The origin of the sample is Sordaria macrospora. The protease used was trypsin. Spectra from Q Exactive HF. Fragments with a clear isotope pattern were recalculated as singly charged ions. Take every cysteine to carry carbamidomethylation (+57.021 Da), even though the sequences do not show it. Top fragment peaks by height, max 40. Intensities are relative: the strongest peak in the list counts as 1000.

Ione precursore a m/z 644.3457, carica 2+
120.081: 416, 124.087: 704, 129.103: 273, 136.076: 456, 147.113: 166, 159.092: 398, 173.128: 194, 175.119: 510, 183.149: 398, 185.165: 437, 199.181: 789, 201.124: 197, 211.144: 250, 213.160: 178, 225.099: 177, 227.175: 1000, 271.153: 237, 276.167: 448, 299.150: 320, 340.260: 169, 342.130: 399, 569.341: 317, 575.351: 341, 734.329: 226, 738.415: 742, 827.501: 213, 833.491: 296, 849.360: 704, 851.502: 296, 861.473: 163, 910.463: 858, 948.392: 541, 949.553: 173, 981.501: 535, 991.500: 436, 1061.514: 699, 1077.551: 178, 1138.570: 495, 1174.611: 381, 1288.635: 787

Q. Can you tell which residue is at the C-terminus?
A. R, arginine.

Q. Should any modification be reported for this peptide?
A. No modification to report.

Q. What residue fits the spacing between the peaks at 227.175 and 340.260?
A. Difference 113.085, in line with leucine or isoleucine (L/I) (residue mass 113.084).

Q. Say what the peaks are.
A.
| m/z | ion |
|---|---|
| 227.175 | b(2) |
| 199.181 | a(2) |
| 849.360 | y(7) |
| 1061.514 | y(9) |
| 175.119 | y(1) |
| 276.167 | y(2) |
| 734.329 | y(6) |
| 340.260 | b(3) |

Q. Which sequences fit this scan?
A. ILIVDEVDDTR (confident)

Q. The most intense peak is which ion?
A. That's b(2) at m/z 227.175, in other words the first 2 residues (IL), charge 1+.

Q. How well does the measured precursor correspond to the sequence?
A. Against the calculated m/z of 644.3432, the error is +3.9 ppm.

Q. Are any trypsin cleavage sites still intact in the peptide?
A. No.

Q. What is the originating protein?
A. Uncharacterized protein (SMACR_03263, A0A8S9A4U6), residues 105 to 115.